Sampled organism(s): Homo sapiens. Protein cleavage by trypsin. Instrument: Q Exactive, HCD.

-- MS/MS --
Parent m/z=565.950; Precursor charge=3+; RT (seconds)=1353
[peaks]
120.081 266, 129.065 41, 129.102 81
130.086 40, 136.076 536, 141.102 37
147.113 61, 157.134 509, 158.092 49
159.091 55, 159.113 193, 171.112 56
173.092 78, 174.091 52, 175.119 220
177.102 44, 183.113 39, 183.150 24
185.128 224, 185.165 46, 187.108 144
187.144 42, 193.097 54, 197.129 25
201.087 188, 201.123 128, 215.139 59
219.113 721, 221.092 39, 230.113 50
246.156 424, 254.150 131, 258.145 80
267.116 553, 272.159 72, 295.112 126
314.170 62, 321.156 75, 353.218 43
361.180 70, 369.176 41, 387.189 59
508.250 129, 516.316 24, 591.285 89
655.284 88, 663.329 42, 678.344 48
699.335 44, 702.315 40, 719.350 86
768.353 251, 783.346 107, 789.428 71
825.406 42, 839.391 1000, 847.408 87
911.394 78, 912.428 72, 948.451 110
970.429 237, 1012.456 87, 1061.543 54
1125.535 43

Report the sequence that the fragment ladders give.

The precursor ion at m/z 565.950 carries charge 3+, so its neutral mass is 1694.828 Da.

y-ion ladder, read starting at the C-terminus, from H2O plus a proton (19.018):
y1 175.119: +156.101 = R
y2 246.156: +71.037 = A
y3 361.180: +115.024 = D
y4 508.250: +147.070 = F
y5 655.284: +147.034 = M(+15.99)
y6 783.346: +128.062 = Q
y7 911.394: +128.048 = Q
y8 1012.456: +101.062 = T
y9 1125.535: +113.079 = L/I
Remainder from the last y ion to MH+: 570.30 = a gap (residues unknown)

Starting from a proton (1.007), the b series reads from the N-terminus:
b2 185.128: +184.121 = a gap that could be A + L/I
b3 272.159: +87.031 = S

From b 272.159, y 1125.535 and the neutral mass: 299.15 = a gap that could be L/I + W

Combined: [184.121]S[299.15]LTQQM[Oxidation]FDAR. These steps give only the mass of each gap. I and L are not distinguished.

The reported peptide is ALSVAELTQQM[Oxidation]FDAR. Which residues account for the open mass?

184.121: AL, 184.121 by calculation
299.15: VAE, 299.148 by calculation
Its calculated mass is 1694.830 Da, and the precursor gives 1694.828.

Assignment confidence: 0.99
Explained peaks: y1 +R = 175.119, y2 +A = 246.156, y3 +D = 361.180, y4 +F = 508.250, y5 +M[Oxidation] = 655.284, y6 +Q = 783.346, y7 +Q = 911.394, y8 +T = 1012.456, y9 +L = 1125.535, b2 +AL = 185.128, b3 +S = 272.159, y1-NH3 = 158.092, y5-CH4SO = 591.285, y6-CH4SO = 719.350, y7-CH4SO = 847.408, y8-CH4SO = 948.451, y9-CH4SO = 1061.543, b3-H2O = 254.150, b4-H2O = 353.218, a2 = 157.134, int. SVA = 258.145, int. AEL = 314.170, int. SVAE = 387.189, immonium F = 120.081